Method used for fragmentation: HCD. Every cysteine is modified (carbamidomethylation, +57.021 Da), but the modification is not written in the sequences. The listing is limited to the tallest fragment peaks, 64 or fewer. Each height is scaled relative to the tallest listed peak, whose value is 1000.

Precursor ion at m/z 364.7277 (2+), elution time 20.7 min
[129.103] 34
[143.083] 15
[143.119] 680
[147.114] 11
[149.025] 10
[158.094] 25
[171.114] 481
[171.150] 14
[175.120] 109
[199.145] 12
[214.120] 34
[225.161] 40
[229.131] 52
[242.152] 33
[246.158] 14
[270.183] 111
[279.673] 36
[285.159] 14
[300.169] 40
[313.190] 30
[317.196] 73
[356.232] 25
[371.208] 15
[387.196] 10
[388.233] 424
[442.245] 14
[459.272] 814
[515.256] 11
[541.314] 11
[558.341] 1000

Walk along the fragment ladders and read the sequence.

A neutral mass of 727.441 Da follows from the precursor at m/z 364.7277 with charge 2+.

Take water plus a proton (19.018) as the start and read the y series from the C-terminus:
y1 175.120: +156.102 = R
y2 246.158: +71.038 = A
y3 317.196: +71.038 = A
y4 388.233: +71.037 = A
y5 459.272: +71.039 = A
y6 558.341: +99.069 = V
Between the last y ion and the whole peptide (MH+): 170.11 = maybe A + V, or G + L/I; order not shown

Starting from a proton (1.007), the b series reads from the N-terminus:
b2 171.114: +170.107 = maybe A + V, or G + L/I; order not shown
b3 270.183: +99.069 = V

Result: (170.107 Da)VAAAAR, incomplete where a mass is shown.

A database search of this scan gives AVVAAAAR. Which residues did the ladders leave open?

The gap of 170.107 is AV, calculated 170.106.
Whole peptide: calculated 727.434 Da, measured 727.441.

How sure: 99%
Peaks accounted for: 175.120 (y1 +R) | 246.158 (y2 +A) | 317.196 (y3 +A) | 388.233 (y4 +A) | 459.272 (y5 +A) | 558.341 (y6 +V) | 279.673 (y6^2+) | 171.114 (b2 +AV) | 270.183 (b3 +V) | 158.094 (y1-17) | 229.131 (y2-17) | 300.169 (y3-17) | 371.208 (y4-17) | 442.245 (y5-17) | 541.314 (y6-17) | 143.119 (a2) | 143.083 (AA internal) | 171.150 (VV-28 internal) | 199.145 (VV internal) | 214.120 (AAA internal) | 242.152 (VAA internal) | 285.159 (AAAA internal) | 313.190 (VAAA internal)